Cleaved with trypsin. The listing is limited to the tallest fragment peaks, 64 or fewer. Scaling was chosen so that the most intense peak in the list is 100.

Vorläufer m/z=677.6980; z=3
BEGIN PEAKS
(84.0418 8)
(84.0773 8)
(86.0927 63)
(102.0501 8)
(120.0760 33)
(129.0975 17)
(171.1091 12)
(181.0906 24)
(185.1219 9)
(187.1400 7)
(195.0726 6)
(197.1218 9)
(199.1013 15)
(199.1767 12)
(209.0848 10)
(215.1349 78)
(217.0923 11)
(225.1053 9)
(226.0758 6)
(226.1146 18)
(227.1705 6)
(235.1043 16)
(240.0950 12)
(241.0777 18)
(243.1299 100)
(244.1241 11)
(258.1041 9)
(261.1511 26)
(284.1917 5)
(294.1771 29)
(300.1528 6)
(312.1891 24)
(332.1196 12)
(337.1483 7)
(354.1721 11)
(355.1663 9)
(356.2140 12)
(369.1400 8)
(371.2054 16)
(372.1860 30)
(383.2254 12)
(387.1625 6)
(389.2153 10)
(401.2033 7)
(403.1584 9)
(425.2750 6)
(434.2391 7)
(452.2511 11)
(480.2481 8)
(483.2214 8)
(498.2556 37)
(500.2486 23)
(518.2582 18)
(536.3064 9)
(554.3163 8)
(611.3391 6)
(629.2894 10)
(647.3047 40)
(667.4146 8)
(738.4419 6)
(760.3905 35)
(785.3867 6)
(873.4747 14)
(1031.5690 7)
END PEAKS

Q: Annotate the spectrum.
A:
261.1511 y2 +NK
389.2153 y3 +Q
518.2582 y4 +E
647.3047 y5 +E
760.3905 y6 +L
873.4747 y7 +L
1031.5690 y9 +SA
243.1299 b2 +LE
356.2140 b3 +L
554.3163 b5 +PT
667.4146 b6 +L
738.4419 b7 +A
244.1241 y2-NH3
371.2054 y3-H2O
372.1860 y3-NH3
500.2486 y4-H2O
629.2894 y5-H2O
536.3064 b5-H2O
215.1349 a2
235.1043 internal FS
240.0950 internal EQ-H2O
258.1041 internal EQ
294.1771 internal LPT-H2O
300.1528 internal LAD
312.1891 internal LPT
383.2254 internal PTLA
401.2033 internal TLAD
425.2750 internal LPTL
498.2556 internal PTLAD
84.0418 imm(E-H2O)

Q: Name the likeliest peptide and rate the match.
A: LELPTLADFSALLEEQNK (prob. 99%)